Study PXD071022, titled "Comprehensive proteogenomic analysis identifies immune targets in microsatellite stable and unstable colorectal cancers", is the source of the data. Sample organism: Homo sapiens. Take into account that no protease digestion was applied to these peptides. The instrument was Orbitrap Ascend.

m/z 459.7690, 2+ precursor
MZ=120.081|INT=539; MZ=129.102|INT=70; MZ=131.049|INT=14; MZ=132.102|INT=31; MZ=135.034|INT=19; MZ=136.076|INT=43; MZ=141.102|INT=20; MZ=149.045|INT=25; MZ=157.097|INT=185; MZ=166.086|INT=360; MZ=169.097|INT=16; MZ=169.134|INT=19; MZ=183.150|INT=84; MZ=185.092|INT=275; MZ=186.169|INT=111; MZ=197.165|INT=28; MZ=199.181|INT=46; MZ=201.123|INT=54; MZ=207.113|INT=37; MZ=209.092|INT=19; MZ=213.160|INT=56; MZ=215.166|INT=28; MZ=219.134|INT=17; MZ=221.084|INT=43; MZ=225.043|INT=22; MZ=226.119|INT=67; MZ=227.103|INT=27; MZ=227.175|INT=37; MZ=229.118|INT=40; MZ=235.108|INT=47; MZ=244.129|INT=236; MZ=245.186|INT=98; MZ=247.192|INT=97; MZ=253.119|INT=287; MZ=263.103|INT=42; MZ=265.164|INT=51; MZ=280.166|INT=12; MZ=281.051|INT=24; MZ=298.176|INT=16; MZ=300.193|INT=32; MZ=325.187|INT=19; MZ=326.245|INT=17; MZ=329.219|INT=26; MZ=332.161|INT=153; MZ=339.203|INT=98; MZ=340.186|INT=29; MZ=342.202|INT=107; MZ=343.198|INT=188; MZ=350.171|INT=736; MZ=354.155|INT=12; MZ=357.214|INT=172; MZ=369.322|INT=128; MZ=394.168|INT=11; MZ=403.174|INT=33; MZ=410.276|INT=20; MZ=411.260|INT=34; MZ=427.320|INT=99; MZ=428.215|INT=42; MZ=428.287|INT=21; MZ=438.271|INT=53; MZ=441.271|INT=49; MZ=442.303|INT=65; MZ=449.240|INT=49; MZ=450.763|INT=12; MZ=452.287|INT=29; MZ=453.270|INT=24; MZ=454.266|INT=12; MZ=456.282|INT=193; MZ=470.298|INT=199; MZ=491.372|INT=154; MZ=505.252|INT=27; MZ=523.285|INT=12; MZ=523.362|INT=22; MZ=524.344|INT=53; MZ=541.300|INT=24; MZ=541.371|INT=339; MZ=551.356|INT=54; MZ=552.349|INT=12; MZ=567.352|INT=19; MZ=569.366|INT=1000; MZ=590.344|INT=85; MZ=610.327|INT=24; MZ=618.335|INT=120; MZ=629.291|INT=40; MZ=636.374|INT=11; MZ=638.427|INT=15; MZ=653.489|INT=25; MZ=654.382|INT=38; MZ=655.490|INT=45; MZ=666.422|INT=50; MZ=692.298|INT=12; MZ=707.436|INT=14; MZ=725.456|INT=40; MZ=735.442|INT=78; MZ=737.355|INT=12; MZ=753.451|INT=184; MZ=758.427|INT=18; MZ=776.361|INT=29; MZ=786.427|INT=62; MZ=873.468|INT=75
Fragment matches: immonium F (120.081); internal PS-CO (157.097); y1 (166.086); internal PS (185.092); internal IL-CO (199.181); internal DI-CO (201.123); internal LV (213.160); b2-H2O (226.119); b2-NH3 (227.103); internal IL (227.175); internal DI (229.118); y2-H2O (235.108); b2 (244.129); y2 (253.119); internal ILV (326.245); a3 (329.219); y3-H2O (332.161); b3-H2O (339.203); b3-NH3 (340.186); internal DIL (342.202); y3 (350.171); b3 (357.214); internal DILV (441.271); a4 (442.303); y4 (449.240); precursor-H2O++ (450.763); b4-H2O (452.287); b4-NH3 (453.270); b4 (470.298); a5 (541.371); b5-H2O (551.356); b5 (569.366); a6 (638.427); b6 (666.422); a7 (725.456); b7-H2O (735.442); b7 (753.451)
Proposed sequence: KDILVPSF
P(correct): 0.99
Other candidates: nothing close
Mods: none | Molecular formula: C44H71N9O12 | Precursor error: +1.3 ppm | Matched intensity: 67% | Backbone bonds with an ion: 6 of 7 | Species: Homo sapiens | Residues the ladder does not order: K1-D2